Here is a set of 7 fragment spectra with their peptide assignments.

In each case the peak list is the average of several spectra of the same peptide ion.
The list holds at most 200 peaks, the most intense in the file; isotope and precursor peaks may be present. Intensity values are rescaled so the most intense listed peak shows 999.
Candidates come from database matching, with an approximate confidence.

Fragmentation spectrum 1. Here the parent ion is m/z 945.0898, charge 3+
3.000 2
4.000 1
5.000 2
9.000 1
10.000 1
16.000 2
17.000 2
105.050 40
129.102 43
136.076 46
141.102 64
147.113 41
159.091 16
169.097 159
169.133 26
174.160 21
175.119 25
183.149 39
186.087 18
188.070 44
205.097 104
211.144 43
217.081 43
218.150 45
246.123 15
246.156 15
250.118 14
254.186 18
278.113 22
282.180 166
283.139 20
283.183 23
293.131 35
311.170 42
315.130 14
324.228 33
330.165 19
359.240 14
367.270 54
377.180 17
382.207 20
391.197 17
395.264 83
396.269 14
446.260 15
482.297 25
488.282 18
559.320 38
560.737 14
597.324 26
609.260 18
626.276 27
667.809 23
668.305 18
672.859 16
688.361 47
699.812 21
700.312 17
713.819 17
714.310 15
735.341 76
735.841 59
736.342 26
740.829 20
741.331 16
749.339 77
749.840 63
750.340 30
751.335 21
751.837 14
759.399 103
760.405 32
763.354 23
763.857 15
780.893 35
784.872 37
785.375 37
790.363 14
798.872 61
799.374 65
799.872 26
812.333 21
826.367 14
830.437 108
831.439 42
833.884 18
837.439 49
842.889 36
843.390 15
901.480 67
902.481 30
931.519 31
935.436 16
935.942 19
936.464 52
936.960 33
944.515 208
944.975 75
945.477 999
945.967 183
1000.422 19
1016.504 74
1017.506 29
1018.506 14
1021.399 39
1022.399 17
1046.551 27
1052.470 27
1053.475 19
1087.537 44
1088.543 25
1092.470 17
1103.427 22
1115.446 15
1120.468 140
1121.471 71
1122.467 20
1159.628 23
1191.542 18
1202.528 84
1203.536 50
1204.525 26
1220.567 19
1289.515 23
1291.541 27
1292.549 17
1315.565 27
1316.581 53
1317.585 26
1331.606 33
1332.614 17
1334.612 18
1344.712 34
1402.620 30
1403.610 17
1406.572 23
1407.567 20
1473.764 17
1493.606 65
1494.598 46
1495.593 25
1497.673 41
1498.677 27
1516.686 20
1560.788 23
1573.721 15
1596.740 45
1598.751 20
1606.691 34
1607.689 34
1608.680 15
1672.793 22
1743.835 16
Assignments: 1120.468 [b9], 830.437 [y8], 759.399 [y7], 1016.504 [y10], 1121.471 [b9 13C], 901.480 [y9], 1316.581 [b11], 688.361 [y6], 136.076 [imm Y], 1087.537 [y11], 831.439 [y8 13C], 1021.399 [b8], 559.320 [y5], 1331.606 [y13], 760.405 [y7 13C], 902.481 [y9 13C], 1017.506 [y10 13C], 1317.585 [b11 13C], 175.119 [y1], 1088.543 [y11 13C], 1122.467 [b9 13C2], 609.260 [b10^2], 488.282 [y4], 1332.614 [y13 13C], 1022.399 [b8 13C], 1092.470 [a9], 246.156 [y2], 560.737 [b9^2], 315.130 [GEQ internal], 359.240 [y3], 1018.506 [y10 13C2]
Putative peptide: YGEQYQHDVPVN[Deamidated]AEDADAAAEAELAR
Confidence: 99%
Close rivals: nothing close

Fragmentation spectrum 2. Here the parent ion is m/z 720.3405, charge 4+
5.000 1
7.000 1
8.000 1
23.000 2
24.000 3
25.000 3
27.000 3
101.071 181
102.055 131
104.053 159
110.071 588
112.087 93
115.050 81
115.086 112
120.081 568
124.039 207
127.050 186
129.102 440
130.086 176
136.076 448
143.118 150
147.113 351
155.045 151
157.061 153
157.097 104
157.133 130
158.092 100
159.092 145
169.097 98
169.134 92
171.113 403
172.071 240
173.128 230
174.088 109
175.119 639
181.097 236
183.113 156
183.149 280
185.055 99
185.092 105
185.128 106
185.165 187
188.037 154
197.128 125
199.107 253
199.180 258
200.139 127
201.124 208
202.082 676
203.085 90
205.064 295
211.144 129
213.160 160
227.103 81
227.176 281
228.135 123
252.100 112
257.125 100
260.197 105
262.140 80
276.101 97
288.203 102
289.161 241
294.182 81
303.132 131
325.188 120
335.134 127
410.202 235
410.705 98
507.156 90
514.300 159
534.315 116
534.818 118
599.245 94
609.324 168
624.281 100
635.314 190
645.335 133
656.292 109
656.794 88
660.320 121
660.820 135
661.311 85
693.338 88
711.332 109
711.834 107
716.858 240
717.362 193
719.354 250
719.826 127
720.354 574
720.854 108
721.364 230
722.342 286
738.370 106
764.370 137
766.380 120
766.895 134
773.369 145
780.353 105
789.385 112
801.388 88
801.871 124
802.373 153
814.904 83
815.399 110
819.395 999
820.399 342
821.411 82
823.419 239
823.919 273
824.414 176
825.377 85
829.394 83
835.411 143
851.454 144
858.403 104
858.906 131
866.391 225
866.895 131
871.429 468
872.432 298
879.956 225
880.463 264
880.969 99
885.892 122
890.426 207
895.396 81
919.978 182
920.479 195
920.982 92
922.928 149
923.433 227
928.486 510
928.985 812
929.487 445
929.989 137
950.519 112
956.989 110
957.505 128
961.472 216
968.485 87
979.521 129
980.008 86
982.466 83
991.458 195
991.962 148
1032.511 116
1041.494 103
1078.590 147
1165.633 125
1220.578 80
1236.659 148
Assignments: 819.395 [y9], 175.119 [y1], 110.071 [imm H], 120.081 [imm F], 820.399 [y9 13C], 722.342 [y8], 172.071 [b2], 410.202 [y9^2], 923.433 [y20^2 13C], 866.391 [y19^2], 961.472 [y11], 890.426 [y10], 991.458 [y21^2], 635.314 [y7], 104.053 [imm M], 802.373 [y9-NH3], 155.045 [b2-NH3], 922.928 [y20^2], 991.962 [y21^2 13C], 660.820 [y15^2 13C], 303.132 [SGAS internal], 858.906 [b17^2 13C], 866.895 [y19^2 13C], 102.055 [imm E], 660.320 [y15^2], 1032.511 [y12], 252.100 [b3-NH3], 780.353 [b15^2], 858.403 [b17^2], 158.092 [y1-NH3], 410.705 [y9^2 13C], 112.087 [imm R-NH3], 801.388 [y9-H2O], 661.311 [y21^3], 982.466 [y21-H2O^2], 821.411 [y9 13C2], 1220.578 [y14]
Putative peptide: GNPTVEAEVHLEGGFVGMAAAPSGASTGSR with a sodium ion in place of a proton (+21.982 Da); the site is not settled
Confidence: 90%
Close rivals: nothing close

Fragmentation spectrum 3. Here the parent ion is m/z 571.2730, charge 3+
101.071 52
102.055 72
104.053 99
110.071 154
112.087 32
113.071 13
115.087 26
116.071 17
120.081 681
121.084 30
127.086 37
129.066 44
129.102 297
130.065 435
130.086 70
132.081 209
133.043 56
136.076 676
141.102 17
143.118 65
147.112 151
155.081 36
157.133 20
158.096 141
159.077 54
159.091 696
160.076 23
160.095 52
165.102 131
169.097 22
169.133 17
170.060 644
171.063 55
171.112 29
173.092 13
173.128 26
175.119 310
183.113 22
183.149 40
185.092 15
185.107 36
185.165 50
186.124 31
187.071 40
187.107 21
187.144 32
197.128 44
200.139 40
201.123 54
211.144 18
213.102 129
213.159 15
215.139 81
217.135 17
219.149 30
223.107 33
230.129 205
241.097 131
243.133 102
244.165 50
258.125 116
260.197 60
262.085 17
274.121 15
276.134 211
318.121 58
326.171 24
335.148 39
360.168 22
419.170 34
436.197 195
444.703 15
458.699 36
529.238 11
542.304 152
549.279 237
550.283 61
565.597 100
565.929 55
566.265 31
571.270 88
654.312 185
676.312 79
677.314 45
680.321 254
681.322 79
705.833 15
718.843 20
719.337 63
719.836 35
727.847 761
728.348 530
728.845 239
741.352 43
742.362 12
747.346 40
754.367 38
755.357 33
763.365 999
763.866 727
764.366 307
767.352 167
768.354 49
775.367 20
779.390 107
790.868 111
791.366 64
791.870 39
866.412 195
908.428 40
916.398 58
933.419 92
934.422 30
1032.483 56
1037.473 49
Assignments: 763.365 [y12^2], 727.847 [y11^2], 763.866 [y12^2 13C], 159.091 [imm W], 120.081 [imm F], 728.348 [y11^2 13C], 175.119 [y1], 764.366 [y12^2 13C2], 680.321 [y5], 728.845 [y11^2 13C2], 549.279 [y4], 230.129 [a2], 436.197 [y3], 654.312 [y10^2], 258.125 [b2], 779.390 [y6], 565.597 [precursor-NH3^3], 104.053 [imm M], 933.419 [b7], 571.270 [precursor^3], 215.139 [LT internal], 681.322 [y5 13C], 102.055 [imm E], 719.337 [y11-NH3^2], 550.283 [y4 13C], 318.121 [y2-NH3], 916.398 [b7-NH3], 133.043 [imm C(cam)], 1032.483 [b8], 565.929 [precursor-NH3^3 13C], 160.095 [imm W 13C], 1037.473 [y8], 197.128 [LT-H2O internal], 908.428 [y7], 335.148 [y2], 458.699 [b7-NH3^2], 719.836 [y11-NH3^2 13C], 419.170 [y3-NH3], 112.087 [imm R-NH3], 187.144 [LT-CO internal], 566.265 [precursor-NH3^3 13C2], 934.422 [b7 13C], 121.084 [imm F 13C], 718.843 [y11-H2O^2], 262.085 [TC[Carbamidomethyl] internal], 529.238 [NREE internal]
Putative peptide: WAFNREEVMLTC[Carbamidomethyl]R
Confidence: 99%
Close rivals: nothing close

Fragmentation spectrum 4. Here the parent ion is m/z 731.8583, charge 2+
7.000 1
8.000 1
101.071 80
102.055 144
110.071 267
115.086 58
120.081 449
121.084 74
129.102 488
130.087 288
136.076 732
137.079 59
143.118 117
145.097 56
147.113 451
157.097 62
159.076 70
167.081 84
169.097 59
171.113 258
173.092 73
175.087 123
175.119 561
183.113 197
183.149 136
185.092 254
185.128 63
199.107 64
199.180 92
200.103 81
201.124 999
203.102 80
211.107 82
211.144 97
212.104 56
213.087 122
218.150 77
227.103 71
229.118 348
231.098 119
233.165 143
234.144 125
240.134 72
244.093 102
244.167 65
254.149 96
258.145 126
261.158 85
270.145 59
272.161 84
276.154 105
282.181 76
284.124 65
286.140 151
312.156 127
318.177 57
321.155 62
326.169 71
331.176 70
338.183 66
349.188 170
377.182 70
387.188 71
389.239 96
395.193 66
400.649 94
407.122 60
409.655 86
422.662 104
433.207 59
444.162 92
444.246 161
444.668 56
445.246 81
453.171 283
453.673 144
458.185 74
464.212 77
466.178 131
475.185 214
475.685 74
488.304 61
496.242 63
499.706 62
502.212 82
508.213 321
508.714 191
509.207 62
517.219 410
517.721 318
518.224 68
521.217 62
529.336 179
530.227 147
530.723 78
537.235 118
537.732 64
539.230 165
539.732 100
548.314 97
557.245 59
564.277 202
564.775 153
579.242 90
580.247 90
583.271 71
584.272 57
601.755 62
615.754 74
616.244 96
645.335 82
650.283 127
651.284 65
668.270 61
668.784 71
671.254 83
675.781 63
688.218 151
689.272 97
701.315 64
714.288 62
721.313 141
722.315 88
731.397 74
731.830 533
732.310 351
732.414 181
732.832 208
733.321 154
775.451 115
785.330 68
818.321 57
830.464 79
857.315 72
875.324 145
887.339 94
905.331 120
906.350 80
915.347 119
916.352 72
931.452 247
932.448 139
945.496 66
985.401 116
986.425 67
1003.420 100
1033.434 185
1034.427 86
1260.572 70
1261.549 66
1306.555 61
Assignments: 201.124 [a2], 129.102 [y1-H2O], 147.113 [y1], 229.118 [b2], 130.087 [y1-NH3], 286.140 [b3], 102.055 [imm E], 258.145 [a3], 276.154 [y2], 389.239 [y3], 211.107 [b2-H2O], 830.464 [y7], 387.188 [b4], 945.496 [y8], 488.304 [y4]
Putative peptide: DLGS[Methyl]MDVNEVIEK
Confidence: 99%
Close rivals: nothing close

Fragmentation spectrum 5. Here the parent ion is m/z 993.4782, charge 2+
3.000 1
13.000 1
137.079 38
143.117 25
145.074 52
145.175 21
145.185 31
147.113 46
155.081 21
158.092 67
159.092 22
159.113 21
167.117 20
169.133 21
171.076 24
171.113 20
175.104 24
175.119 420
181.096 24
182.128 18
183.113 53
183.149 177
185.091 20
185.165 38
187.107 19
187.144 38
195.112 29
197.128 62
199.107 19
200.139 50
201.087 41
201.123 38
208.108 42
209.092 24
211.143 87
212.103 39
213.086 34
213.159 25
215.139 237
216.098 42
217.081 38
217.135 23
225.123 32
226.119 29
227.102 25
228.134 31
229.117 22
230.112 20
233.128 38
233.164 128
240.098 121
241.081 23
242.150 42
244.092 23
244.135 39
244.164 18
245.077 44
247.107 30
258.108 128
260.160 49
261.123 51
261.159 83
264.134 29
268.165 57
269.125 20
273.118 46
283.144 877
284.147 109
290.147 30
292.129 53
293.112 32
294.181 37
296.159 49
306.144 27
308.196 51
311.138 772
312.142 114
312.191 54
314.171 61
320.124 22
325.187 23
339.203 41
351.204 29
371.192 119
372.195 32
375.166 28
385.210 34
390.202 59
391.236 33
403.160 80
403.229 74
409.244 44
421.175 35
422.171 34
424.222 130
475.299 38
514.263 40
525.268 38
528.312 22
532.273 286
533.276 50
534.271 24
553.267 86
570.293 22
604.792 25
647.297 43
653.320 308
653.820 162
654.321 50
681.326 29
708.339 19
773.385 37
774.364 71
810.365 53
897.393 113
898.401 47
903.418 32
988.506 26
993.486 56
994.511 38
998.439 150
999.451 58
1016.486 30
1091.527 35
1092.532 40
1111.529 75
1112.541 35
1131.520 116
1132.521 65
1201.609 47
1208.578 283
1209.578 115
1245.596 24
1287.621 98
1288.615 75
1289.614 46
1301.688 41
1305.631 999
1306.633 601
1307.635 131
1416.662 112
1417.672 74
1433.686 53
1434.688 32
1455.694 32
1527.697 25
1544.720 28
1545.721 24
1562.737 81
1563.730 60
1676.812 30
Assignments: 1305.631 [y11], 283.144 [a2], 311.138 [b2], 1306.633 [y11 13C], 175.119 [y1], 653.320 [y11^2], 532.273 [y4], 1208.578 [y10], 215.139 [LT internal], 183.149 [PL-CO internal], 653.820 [y11^2 13C], 998.439 [y8], 1307.635 [y11 13C2], 424.222 [b3], 233.164 [FI-CO internal], 258.108 [EQ internal], 240.098 [EQ-H2O internal], 371.192 [IEQ internal], 1209.578 [y10 13C], 312.142 [b2 13C], 897.393 [y7], 1416.662 [y12-NH3], 284.147 [a2 13C], 1287.621 [y11-H2O], 211.143 [PL internal], 553.267 [b4], 261.159 [FI internal], 1562.737 [y13], 1111.529 [y9], 1288.615 [y11-H2O 13C], 1417.672 [y12-NH3 13C], 403.229 [y3], 158.092 [y1-NH3], 197.128 [LT-H2O internal], 1563.730 [y13 13C], 390.202 [FIE internal], 999.451 [y8 13C], 993.486 [precursor^2], 312.191 [PLT internal], 1433.686 [y12], 810.365 [y6], 308.196 [PPL internal], 533.276 [y4 13C], 654.321 [y11^2 13C2], 898.401 [y7 13C], 273.118 [y2-NH3], 1289.614 [y11-H2O 13C2], 409.244 [PPLT internal], 245.077 [DE internal], 647.297 [y5], 514.263 [y4-H2O], 187.144 [LT-CO internal], 217.081 [DE-CO internal], 201.123 [LD-CO internal], 525.268 [a4], 294.181 [PLT-H2O internal], 1112.541 [y9 13C], 1434.688 [y12 13C], 372.195 [FIE-H2O internal], 290.147 [y2], 195.112 [PP internal], 226.119 [QP internal], 681.326 [b5], 1544.720 [y13-H2O], 988.506 [b8], 604.792 [y10^2], 534.271 [y4 13C2], 1545.721 [y13-H2O 13C], 229.117 [LD internal], 167.117 [PP-CO internal], 230.112 [EQ-CO internal], 708.339 [y12-H2O^2]
Putative peptide: YFIEQPPLTSYDELDR
Confidence: 99%
Close rivals: nothing close

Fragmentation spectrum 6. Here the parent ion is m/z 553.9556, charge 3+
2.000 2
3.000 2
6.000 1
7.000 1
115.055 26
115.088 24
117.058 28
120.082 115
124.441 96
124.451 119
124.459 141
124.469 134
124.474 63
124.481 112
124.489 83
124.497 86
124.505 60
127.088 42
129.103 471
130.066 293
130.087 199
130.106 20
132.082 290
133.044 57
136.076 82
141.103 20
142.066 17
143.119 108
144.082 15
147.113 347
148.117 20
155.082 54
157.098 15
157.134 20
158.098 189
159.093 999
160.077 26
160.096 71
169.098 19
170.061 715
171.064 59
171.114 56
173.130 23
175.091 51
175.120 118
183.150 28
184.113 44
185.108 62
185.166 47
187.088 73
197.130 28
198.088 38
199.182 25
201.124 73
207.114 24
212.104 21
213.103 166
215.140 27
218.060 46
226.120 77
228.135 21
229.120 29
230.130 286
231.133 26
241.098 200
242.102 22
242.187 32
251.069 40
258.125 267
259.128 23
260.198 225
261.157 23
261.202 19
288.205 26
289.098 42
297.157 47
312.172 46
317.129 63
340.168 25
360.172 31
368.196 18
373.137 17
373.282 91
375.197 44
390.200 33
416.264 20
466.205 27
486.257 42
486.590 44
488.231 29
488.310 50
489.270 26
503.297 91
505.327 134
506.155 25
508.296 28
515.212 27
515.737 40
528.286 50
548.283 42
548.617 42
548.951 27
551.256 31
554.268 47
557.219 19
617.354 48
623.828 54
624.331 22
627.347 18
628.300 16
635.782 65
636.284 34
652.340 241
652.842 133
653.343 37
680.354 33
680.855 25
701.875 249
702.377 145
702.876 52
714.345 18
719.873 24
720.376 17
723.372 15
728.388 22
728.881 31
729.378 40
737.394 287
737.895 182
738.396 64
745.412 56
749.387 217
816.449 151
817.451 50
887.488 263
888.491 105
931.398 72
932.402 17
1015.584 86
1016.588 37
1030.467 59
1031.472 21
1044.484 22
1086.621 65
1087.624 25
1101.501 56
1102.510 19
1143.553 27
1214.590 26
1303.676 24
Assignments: 159.093 [imm W], 129.103 [y1-H2O], 147.113 [y1], 737.394 [y14^2], 230.130 [a2], 258.125 [b2], 887.488 [y8], 701.875 [y13^2], 652.340 [y12^2], 260.198 [y2], 130.087 [y1-NH3], 737.895 [y14^2 13C], 816.449 [y7], 702.377 [y13^2 13C], 652.842 [y12^2 13C], 143.119 [AV-CO internal], 888.491 [y8 13C], 373.282 [y3], 1015.584 [y9], 201.124 [DI-CO internal], 160.096 [imm W 13C], 635.782 [b12-NH3^2], 1086.621 [y10], 738.396 [y14^2 13C2], 317.129 [VGC[Carbamidomethyl] internal], 133.044 [imm C(cam)], 745.412 [y6], 171.114 [AV internal], 623.828 [y11^2], 702.876 [y13^2 13C2], 817.451 [y7 13C], 488.310 [y4], 617.354 [y5], 218.060 [GC[Carbamidomethyl] internal], 548.617 [precursor-NH3^3 13C], 289.098 [GC[Carbamidomethyl]A internal], 548.283 [precursor-NH3^3], 729.378 [y14-NH3^2 13C], 653.343 [y12^2 13C2], 1016.588 [y9 13C], 636.284 [b12-NH3^2 13C], 242.187 [y2-H2O], 728.881 [y14-NH3^2], 360.172 [C[Carbamidomethyl]AK internal], 229.120 [DI internal], 508.296 [y9^2], 548.951 [precursor-NH3^3 13C2], 231.133 [a2 13C], 1087.624 [y10 13C], 1303.676 [y12], 259.128 [b2 13C], 728.388 [y6-NH3], 624.331 [y11^2 13C], 228.135 [AVG internal], 130.106 [y1-H2O 13C], 148.117 [y1 13C], 261.202 [y2 13C], 373.137 [QED internal], 157.098 [VG internal]
Putative peptide: WAVGC[Carbamidomethyl]AKAAQEDILK
Confidence: 99%
Close rivals: nothing close

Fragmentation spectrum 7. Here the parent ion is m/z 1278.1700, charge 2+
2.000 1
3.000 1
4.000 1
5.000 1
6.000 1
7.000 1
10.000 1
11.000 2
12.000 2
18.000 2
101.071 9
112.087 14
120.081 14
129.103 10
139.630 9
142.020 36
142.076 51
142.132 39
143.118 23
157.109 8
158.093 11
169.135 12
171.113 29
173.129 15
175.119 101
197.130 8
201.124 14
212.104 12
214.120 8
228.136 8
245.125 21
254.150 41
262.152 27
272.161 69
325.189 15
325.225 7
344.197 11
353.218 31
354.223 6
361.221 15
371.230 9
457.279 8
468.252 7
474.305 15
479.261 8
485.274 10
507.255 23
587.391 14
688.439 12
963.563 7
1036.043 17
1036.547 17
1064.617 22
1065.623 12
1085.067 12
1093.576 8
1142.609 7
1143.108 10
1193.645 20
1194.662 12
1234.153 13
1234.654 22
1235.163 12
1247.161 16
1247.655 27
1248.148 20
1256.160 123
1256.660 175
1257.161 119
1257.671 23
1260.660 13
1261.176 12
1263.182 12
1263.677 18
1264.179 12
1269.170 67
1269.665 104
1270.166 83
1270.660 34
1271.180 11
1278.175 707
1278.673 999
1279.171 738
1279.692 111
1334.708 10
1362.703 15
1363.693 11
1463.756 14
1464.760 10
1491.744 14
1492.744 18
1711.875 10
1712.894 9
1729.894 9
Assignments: 1278.673 [precursor^2 13C], 1279.171 [precursor^2 13C2], 1278.175 [precursor^2], 1279.692 [precursor^2 13C3], 1269.665 [precursor-H2O^2 13C], 175.119 [y1], 1270.166 [precursor-H2O^2 13C2], 272.161 [b3], 1269.170 [precursor-H2O^2], 254.150 [b3-H2O], 1270.660 [precursor-H2O^2 13C3], 353.218 [b4-H2O], 171.113 [b2], 262.152 [y2], 143.118 [a2], 1064.617 [y9], 245.125 [y2-NH3], 1193.645 [y10], 1492.744 [b14 13C], 1036.547 [y18^2 13C], 1036.043 [y18^2], 1362.703 [b13], 361.221 [y3], 173.129 [TV-CO internal], 325.189 [PVQ internal], 474.305 [y4], 201.124 [TV internal], 587.391 [y5], 1463.756 [a14], 112.087 [imm R-NH3], 120.081 [imm F], 1491.744 [b14], 1065.623 [y9 13C], 169.135 [PV-CO internal], 1194.662 [y10 13C], 212.104 [NP internal], 688.439 [y6], 158.093 [y1-NH3], 1363.693 [b13 13C], 344.197 [y3-NH3], 1464.760 [a14 13C], 485.274 [b5], 1334.708 [a13], 1143.108 [y20^2 13C], 1729.894 [y15-NH3], 371.230 [b4], 101.071 [imm Q], 197.130 [PV internal], 228.136 [VQ internal], 457.279 [y4-NH3], 157.109 [y1-H2O], 214.120 [VN internal], 963.563 [y8], 1142.609 [y20^2], 468.252 [b5-NH3], 354.223 [b4-H2O 13C]
Putative peptide: GITVNPVQSTITEETFQTLLVSR plus a sodium ion in place of a proton (+21.982 Da), site not determined
Confidence: 99%
Close rivals: nothing close

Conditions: Sample: Escherichia coli. These are HCD spectra.